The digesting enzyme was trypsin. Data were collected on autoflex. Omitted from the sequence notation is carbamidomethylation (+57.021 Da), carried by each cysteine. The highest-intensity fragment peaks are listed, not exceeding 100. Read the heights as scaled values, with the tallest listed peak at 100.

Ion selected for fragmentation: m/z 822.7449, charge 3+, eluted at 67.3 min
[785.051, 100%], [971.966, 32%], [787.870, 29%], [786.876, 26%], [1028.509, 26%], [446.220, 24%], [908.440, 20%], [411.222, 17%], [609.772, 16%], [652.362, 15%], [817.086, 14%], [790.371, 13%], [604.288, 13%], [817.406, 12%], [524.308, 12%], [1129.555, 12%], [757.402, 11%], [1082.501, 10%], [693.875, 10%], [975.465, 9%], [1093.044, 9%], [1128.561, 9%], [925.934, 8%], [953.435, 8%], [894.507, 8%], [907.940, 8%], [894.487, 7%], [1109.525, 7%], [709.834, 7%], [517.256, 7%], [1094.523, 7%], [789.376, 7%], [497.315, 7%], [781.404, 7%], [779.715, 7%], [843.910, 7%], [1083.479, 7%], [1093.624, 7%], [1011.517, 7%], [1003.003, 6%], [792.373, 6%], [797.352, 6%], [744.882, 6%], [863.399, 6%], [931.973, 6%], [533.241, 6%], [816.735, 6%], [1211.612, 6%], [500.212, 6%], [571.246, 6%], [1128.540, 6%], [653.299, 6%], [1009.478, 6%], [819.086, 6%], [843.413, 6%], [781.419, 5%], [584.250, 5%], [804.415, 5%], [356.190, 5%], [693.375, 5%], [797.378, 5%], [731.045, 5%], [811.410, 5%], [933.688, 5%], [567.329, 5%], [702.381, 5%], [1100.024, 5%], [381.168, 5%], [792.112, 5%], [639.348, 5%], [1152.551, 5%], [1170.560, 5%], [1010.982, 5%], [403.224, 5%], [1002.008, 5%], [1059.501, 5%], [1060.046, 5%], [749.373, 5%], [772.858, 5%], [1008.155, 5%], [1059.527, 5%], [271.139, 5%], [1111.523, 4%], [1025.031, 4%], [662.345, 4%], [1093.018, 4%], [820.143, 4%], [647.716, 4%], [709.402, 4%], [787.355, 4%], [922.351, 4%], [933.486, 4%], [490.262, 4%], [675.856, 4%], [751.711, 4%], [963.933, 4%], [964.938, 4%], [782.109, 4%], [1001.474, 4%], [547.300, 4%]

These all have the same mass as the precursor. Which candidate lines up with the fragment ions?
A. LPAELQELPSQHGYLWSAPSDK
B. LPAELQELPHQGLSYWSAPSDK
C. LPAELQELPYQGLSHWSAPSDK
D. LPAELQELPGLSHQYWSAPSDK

D fits best.

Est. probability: 99%
Labelled peaks:
mz,ion
411.222,b4
446.220,y4
517.256,y5
524.308,b5
604.288,y6
609.772,y10 2+
652.362,b6
653.299,y11 2+
693.375,b13 2+
709.834,y12 2+
757.402,b14 2+
781.404,b7
785.051,y21 3+
786.876,y14 2+
790.371,y7
816.735,p-H2O 3+
817.086,p-NH3 3+
843.413,y15 2+
843.910,y15 2+ iso1
894.487,b8
907.940,y16 2+
931.973,b16 2+
953.435,y8
971.966,y17 2+
1002.008,b18-H2O 2+
1028.509,y18 2+
1059.527,b19 2+
1093.044,y19 2+
1094.523,b20-NH3 2+
1128.540,y20 2+